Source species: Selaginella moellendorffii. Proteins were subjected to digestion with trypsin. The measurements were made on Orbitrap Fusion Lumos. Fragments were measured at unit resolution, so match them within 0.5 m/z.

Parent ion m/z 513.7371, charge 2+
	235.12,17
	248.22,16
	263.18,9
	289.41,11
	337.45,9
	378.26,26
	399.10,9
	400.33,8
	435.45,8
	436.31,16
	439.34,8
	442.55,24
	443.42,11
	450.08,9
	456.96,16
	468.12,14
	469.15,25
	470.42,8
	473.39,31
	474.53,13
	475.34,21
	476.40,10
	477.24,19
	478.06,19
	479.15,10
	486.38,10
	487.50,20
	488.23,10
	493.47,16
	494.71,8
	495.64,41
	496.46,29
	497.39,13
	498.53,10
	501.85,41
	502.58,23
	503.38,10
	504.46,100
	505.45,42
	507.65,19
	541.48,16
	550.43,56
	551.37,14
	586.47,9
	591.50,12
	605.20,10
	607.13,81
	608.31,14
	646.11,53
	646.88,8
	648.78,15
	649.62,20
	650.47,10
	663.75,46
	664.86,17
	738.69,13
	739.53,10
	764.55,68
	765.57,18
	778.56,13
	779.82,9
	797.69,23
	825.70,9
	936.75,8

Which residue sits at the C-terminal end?
Arginine, i.e. R.

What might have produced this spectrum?
DFDVNFGGR
Probability: 98%
Not ruled out: -

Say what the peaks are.
504.46 is parent-H2O(2+), 764.55 is y7, 550.43 is y5, 378.26 is b3, 649.62 is y6, 477.24 is b4, 765.57 is y7 iso1, 436.31 is y4, 551.37 is y5 iso1, 289.41 is y3, 650.47 is y6 iso1, 263.18 is b2